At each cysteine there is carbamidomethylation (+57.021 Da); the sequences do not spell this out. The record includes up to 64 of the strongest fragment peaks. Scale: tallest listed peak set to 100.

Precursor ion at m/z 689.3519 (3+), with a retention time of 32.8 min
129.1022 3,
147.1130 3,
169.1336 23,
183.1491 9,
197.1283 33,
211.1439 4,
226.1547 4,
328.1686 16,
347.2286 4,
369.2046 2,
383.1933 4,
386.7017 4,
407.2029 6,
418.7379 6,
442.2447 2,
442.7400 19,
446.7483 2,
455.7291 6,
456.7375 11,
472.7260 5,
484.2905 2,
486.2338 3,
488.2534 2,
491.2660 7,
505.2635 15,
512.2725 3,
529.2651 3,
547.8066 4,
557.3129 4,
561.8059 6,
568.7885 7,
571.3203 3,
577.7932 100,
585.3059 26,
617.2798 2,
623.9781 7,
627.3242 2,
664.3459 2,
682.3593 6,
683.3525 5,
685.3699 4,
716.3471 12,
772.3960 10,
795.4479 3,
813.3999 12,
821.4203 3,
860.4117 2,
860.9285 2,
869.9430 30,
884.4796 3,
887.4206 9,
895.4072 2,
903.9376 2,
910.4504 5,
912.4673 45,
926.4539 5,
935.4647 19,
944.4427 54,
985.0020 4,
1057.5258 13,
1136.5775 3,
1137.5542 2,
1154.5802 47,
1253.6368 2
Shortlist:
1) PVMPKEMVPLGDSNSHSLK, 0.99
Modifications: none; Elemental formula: C89H148N24O28S2; Precursor error: +0.1 ppm; Precursor neutral mass: 2065.034 Da; Residues whose order the peaks leave open: K5-E6, S13-N14
Fragment annotation:
147.1130 y1
347.2286 y3
484.2905 y4
571.3203 y5
772.3960 y7
386.7017 y7^2+
887.4206 y8
944.4427 y9
472.7260 y9^2+
1057.5258 y10
529.2651 y10^2+
1154.5802 y11
577.7932 y11^2+
1253.6368 y12
627.3242 y12^2+
821.4203 y15^2+
869.9430 y16^2+
935.4647 y17^2+
623.9781 y17^3+
985.0020 y18^2+
197.1283 b2
328.1686 b3
682.3593 b6
813.3999 b7
407.2029 b7^2+
912.4673 b8
456.7375 b8^2+
505.2635 b9^2+
561.8059 b10^2+
860.4117 b16^2+
903.9376 b17^2+
129.1022 y1-18
1136.5775 y11-18
1137.5542 y11-17
568.7885 y11-18^2+
926.4539 y17-18^2+
664.3459 b6-18
895.4072 b17-17^2+
169.1336 a2
683.3525 p-18^3+
183.1491 int. PL-28
211.1439 int. PL
226.1547 int. PK
383.1933 int. PLGD
488.2534 int. KEMV
585.3059 int. PKEMV

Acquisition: Experimental condition: run type: standard. Peptide fragmentation: HCD. No biological sample was used; the peptides were synthesised.